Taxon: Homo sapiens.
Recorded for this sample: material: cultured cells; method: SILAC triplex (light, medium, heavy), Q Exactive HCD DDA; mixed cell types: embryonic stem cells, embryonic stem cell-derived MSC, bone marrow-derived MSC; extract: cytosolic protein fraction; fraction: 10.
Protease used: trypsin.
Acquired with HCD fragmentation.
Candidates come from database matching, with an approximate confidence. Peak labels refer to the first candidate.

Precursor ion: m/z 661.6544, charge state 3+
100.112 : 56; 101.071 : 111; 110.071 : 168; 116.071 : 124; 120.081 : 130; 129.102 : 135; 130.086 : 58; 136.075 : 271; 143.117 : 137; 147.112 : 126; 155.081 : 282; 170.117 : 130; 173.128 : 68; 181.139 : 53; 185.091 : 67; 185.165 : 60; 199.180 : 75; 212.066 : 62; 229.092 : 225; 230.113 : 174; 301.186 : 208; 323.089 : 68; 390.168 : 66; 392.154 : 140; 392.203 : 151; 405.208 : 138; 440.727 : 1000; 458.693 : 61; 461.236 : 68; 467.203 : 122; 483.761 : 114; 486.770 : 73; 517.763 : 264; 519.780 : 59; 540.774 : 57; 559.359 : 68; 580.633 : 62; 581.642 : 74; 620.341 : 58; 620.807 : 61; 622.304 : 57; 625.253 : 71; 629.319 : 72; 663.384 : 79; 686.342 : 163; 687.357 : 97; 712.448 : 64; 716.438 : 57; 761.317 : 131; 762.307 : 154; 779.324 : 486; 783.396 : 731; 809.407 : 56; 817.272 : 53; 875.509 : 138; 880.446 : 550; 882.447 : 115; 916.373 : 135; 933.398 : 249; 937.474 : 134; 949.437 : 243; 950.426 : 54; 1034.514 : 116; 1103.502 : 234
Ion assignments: 129.102 y1-H2O, 130.086 y1-NH3, 143.117 a2, 147.112 y1, 155.081 int(PG), 185.091 int(PS), 301.186 y3, 392.203 y9 2+, 440.727 y10 2+, 517.763 y12 2+, 629.319 y7, 686.342 y8, 783.396 y9, 880.446 y10, 937.474 y11, 949.437 b11, 1034.514 y12, 1103.502 b13
Peptide matches:
* GLPGPPGSN[Deamidated]GNPGPPGPSGSPGK (75%)
* GLPGPPGSNGN[Deamidated]PGPPGPSGSPGK (10%)